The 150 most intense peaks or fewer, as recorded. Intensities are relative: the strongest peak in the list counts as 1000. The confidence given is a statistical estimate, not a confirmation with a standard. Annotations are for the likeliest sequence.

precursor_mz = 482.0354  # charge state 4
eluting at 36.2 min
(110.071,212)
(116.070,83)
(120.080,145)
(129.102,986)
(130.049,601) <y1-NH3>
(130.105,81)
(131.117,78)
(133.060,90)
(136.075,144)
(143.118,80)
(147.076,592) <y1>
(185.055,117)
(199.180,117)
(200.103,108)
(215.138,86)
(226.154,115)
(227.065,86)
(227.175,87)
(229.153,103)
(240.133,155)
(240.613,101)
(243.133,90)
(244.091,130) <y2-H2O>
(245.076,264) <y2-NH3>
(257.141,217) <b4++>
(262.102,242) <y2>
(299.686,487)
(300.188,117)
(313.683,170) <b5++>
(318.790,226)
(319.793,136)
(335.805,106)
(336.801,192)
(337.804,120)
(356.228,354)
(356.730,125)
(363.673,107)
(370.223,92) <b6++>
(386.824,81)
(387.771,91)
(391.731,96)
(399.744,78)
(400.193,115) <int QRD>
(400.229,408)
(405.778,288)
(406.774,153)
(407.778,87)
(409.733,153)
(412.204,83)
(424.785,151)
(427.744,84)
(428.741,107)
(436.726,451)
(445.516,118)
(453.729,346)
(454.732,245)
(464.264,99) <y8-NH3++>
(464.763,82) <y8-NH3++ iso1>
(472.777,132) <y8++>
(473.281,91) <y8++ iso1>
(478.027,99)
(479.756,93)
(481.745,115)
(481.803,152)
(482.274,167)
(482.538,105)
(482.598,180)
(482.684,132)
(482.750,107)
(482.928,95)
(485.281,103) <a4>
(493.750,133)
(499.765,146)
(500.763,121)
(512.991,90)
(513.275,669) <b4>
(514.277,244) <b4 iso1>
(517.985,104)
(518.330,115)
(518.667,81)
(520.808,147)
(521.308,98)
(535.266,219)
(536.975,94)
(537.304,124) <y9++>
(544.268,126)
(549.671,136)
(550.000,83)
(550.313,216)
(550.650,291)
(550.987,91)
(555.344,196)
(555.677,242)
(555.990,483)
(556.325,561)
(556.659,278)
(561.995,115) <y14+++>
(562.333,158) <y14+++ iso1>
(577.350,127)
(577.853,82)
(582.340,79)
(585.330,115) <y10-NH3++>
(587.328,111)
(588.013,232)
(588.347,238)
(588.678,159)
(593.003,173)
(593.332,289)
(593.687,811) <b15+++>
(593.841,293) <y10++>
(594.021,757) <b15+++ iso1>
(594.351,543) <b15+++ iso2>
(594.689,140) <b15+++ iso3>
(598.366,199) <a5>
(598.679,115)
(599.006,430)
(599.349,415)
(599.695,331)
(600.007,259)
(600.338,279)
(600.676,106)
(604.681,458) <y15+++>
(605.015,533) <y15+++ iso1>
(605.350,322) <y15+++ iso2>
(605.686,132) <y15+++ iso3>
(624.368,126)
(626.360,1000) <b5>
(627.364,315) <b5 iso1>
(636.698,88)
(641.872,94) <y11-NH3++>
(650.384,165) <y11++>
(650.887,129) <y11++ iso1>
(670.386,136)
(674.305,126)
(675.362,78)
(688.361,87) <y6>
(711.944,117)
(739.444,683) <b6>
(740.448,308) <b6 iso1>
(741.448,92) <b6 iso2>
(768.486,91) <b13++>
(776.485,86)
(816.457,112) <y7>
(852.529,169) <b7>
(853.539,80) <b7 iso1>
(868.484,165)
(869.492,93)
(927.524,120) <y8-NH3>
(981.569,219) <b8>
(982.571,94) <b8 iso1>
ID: IQRDILLEKKKVAQDQ (very strong)
Elemental formula: C84H149N25O26
Calculated monoisotopic mass: 1924.1106 Da
Precursor error: +1.0 ppm
Protein: Mannosyl-oligosaccharide 1,2-alpha-mannosidase IA (MAN1A1, P33908)
Protein positions: 146-161
Protein's organism: Homo sapiens
Neutral mass: 1924.112 Da
Residues whose order the peaks leave open: R3-D4, K11-A13

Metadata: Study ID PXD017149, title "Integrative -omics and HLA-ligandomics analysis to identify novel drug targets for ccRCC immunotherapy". The sample analysed here came from Homo sapiens. Sample conditions: material: tumor tissue; clinical group: clear cell renal cell carcinoma; extract: HLA class II peptides (Tü39 and L243 immunoprecipitation). Sample preparation did not include digestion with a protease. For these measurements the instrument was LTQ Orbitrap and fragmentation was done by HCD.